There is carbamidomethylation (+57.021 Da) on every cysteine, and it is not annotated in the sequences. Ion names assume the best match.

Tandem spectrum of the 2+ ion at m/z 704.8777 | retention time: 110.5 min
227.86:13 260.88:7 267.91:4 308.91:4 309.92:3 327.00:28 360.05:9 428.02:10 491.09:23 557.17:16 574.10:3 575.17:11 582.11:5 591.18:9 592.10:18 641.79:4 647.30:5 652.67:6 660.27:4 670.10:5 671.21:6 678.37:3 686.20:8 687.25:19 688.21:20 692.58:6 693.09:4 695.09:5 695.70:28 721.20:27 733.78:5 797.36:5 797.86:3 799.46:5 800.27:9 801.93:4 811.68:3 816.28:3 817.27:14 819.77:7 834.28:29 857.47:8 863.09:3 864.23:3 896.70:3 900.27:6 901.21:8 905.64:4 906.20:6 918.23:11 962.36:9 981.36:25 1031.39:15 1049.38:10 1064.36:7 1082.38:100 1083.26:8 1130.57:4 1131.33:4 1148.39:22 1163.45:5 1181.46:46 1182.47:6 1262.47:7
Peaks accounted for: 260.88 (y(2) +NK) | 360.05 (y(3) +V) | 491.09 (y(4) +M) | 592.10 (y(5) +T) | 721.20 (y(6) +E) | 834.28 (y(7) +L) | 981.36 (y(8) +F) | 1082.38 (y(9) +T) | 1181.46 (y(10) +V) | 591.18 (y(10)^2+) | 227.86 (b(2) +NL) | 327.00 (b(3) +V) | 428.02 (b(4) +T) | 575.17 (b(5) +F) | 688.21 (b(6) +L) | 817.27 (b(7) +E) | 918.23 (b(8) +T) | 1049.38 (b(9) +M) | 1148.39 (b(10) +V) | 1262.47 (b(11) +N) | 574.10 (y(5)-H2O) | 816.28 (y(7)-H2O) | 1064.36 (y(9)-H2O) | 1163.45 (y(10)-H2O) | 557.17 (b(5)-H2O) | 671.21 (b(6)-NH3) | 800.27 (b(7)-NH3) | 900.27 (b(8)-H2O) | 901.21 (b(8)-NH3) | 1031.39 (b(9)-H2O) | 1130.57 (b(10)-H2O) | 1131.33 (b(10)-NH3) | 660.27 (a(6)) | 695.70 (parent-H2O^2+) | 1083.26 (y(9) iso1) | 1182.47 (y(10) iso1)
Peptide: NLVTFLETMVNK
ID confidence: very high
Alternatives: n/a
Modified residues: none
Formula: C63H105N15O19S
Intensity explained: 79%
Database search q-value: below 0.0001
Neutral mass: 1407.741 Da
Order taken from the database: N1-L2

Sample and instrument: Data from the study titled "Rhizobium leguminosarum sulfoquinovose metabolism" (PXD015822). Sample from Rhizobium cf. leguminosarum. The sample: material: whole cell lysate; treatment: sulfoquinovose. The digestion used trypsin. Mass spectrometer: LTQ Orbitrap Elite. Fragmentation method: CID. Expect fragment mass errors of up to 0.5 m/z.